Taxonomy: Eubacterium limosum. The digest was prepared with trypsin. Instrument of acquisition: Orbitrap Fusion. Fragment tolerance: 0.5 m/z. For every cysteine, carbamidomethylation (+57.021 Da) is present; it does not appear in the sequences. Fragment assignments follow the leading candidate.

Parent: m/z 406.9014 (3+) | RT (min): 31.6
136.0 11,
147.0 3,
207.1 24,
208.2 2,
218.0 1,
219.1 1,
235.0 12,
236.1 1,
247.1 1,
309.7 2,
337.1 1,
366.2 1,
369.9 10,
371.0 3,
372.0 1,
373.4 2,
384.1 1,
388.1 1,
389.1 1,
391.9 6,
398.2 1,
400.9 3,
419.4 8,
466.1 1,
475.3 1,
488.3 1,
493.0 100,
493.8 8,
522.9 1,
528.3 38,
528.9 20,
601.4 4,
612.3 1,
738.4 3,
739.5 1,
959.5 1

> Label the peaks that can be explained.
136.0 is immonium Y | 147.0 is y1 | 207.1 is a2 | 235.0 is b2 | 309.7 is b5++ | 369.9 is y6++ | 400.9 is precursor-H2O+++ | 419.4 is y7++ | 493.0 is y8++ | 528.3 is y9++ | 601.4 is y5 | 738.4 is y6 | 739.5 is y6 isotope

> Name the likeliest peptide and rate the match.
* YAFVHLDLIK	99%

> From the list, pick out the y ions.
y1, y5, y6, y7, y8 and y9.

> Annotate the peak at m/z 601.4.
The peak at m/z 601.4 is y5: the last 5 residues (LDLIK), charge 1+.

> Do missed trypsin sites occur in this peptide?
There are none.